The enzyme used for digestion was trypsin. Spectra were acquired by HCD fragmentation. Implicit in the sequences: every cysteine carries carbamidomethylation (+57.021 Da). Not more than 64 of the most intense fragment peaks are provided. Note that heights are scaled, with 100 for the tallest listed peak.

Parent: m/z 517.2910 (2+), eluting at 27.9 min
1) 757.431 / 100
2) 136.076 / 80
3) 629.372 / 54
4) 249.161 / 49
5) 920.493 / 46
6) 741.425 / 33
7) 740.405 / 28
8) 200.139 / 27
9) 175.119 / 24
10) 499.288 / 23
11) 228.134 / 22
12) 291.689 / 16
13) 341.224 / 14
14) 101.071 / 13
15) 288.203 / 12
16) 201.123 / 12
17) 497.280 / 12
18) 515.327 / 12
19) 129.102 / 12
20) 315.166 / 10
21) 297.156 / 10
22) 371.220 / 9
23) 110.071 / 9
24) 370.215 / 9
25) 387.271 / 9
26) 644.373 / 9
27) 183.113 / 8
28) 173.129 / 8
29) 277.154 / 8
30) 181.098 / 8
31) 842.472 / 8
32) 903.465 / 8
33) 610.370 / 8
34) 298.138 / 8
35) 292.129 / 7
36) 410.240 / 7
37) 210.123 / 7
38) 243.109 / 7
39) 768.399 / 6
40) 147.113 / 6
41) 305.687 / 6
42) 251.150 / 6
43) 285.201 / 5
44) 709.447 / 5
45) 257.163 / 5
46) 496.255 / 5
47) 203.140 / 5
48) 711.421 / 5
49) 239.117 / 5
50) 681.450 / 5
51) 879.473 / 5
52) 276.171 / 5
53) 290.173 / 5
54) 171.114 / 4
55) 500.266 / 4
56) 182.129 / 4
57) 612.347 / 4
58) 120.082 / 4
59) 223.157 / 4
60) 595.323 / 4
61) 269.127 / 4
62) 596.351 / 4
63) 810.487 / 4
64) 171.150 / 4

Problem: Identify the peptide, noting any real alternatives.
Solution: LYQNQVLR
Estimated confidence: 0.99
Close rivals: -

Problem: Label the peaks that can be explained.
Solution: {"175.12": "y1+ +R", "288.20": "y2+ +L", "387.27": "y3+ +V", "515.33": "y4+ +Q", "629.37": "y5+ +N", "757.43": "y6+ +Q", "920.49": "y7+ +Y", "277.15": "b2+ +LY", "612.35": "y5-NH3+", "740.41": "y6-NH3+", "903.47": "y7-NH3+", "249.16": "a2+", "200.14": "internal-QV-CO", "228.13": "internal-QV", "243.11": "internal-QN", "292.13": "internal-YQ", "101.07": "Imm-Q", "136.08": "Imm-Y"}

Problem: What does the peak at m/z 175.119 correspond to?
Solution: Ion: y1+. m/z: 175.119. Corresponds to the last residue (R), charge 1+.

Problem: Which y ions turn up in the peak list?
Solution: y1, y2, y3, y4, y5, y6 and y7.

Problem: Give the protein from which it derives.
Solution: N-alpha-acetyltransferase 15, NatA auxiliary subunit (NAA15, Q9BXJ9), residues 194 to 201.